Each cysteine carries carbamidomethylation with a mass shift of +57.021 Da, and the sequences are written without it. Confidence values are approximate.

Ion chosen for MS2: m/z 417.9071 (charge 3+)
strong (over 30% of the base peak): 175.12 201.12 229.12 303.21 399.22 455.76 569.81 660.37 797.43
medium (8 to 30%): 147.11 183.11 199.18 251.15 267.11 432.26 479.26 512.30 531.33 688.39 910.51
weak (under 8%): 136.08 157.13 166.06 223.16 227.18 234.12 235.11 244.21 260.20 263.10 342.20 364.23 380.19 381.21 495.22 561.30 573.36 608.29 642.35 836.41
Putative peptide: LDILHEVEKR
Assignment confidence: 0.99
Cleavages seen: 9 of 9 | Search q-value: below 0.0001 | Protein match: fructose-bisphosphate aldolase (EHI_098570, C4LXD7) | Species: Entamoeba histolytica | Order not shown by the fragments: none
Peak annotations:
ion	m/z
y6++	399.22
y9++	569.81
y5+	660.37
a2+	201.12
y6+	797.43
y7++	455.76
b2+	229.12
y2+	303.21
y1+	175.12
y8++	512.30
y4+	531.33
y7+	910.51
LH internal	251.15
IL-CO internal	199.18
HE internal	267.11
y3+	432.26
DILH internal	479.26
y9-NH3++	561.30
ILH internal	364.23
LH-CO internal	223.16
HEVE internal	495.22
LHE internal	380.19
b3+	342.20
IL internal	227.18
y5-H2O+	642.35

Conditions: The sample was obtained from Entamoeba histolytica HM-1:IMSS. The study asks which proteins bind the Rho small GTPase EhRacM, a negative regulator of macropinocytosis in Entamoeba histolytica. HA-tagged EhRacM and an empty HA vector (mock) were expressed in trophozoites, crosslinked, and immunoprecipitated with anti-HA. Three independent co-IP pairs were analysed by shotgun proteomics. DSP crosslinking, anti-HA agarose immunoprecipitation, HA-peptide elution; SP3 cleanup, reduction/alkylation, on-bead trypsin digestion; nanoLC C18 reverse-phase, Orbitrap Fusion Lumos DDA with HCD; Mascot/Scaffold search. Proteolysis: trypsin. Spectra were acquired on Orbitrap Fusion Lumos.